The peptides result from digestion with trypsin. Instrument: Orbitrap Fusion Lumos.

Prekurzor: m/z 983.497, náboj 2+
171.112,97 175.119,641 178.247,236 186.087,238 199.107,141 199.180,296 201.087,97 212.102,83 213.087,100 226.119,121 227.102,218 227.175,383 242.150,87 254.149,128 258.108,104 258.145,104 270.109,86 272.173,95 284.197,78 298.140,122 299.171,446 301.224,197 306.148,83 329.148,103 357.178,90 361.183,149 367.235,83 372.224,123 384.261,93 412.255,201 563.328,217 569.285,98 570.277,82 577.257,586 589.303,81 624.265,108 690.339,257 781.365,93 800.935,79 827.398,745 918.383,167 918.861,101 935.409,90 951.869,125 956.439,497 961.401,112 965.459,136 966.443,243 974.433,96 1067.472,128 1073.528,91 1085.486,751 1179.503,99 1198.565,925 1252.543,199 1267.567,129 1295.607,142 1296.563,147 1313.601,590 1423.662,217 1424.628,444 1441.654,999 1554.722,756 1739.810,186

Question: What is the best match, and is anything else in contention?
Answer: LLGQIQDIEEHISEADR (confidence 99%)

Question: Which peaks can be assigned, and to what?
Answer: 171.112: int LG; 175.119: y1; 186.087: int GQ; 199.180: a2; 201.087: int EA; 227.175: b2; 242.150: int QI; 284.197: b3; 299.171: int LGQ; 357.178: int IQD; 361.183: y3; 384.261: a4; 412.255: b4; 577.257: y5; 690.339: y6; 827.398: y7; 956.439: y8; 1067.472: y9-H2O; 1085.486: y9; 1198.565: y10; 1296.563: y11-NH3; 1313.601: y11; 1424.628: y12-NH3; 1441.654: y12; 1739.810: y15

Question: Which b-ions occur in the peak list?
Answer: b2, b3 and b4.

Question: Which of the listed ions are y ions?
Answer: y1, y3, y5, y6, y7, y8, y9, y10, y11, y12 and y15.

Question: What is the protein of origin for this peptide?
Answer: Lon protease homolog, mitochondrial (g.29289, A0A1B6H1P4, Cuerna arida), residues 217 to 233.